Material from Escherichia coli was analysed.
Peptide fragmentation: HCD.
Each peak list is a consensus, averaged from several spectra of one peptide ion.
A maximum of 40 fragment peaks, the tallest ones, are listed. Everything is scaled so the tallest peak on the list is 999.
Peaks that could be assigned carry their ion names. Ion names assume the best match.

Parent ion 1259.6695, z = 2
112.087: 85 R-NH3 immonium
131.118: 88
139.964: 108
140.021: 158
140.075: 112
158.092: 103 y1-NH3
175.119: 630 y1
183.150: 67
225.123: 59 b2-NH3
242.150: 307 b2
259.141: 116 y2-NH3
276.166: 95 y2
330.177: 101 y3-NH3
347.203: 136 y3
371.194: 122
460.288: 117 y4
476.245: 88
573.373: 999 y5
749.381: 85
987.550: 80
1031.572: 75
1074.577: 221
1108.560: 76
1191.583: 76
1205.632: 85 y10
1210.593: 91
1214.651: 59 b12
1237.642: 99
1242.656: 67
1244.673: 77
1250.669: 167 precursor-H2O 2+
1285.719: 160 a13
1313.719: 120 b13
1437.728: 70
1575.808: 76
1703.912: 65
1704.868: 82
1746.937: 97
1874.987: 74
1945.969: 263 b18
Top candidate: LQESSPLPVLGAVPWSFDLIATR plus a sodium ion in place of a proton (+21.982 Da), site not determined
Certainty: 90%
Protein match: Phosphate acetyltransferase (pta, P0A9M8)
Residues: 209-231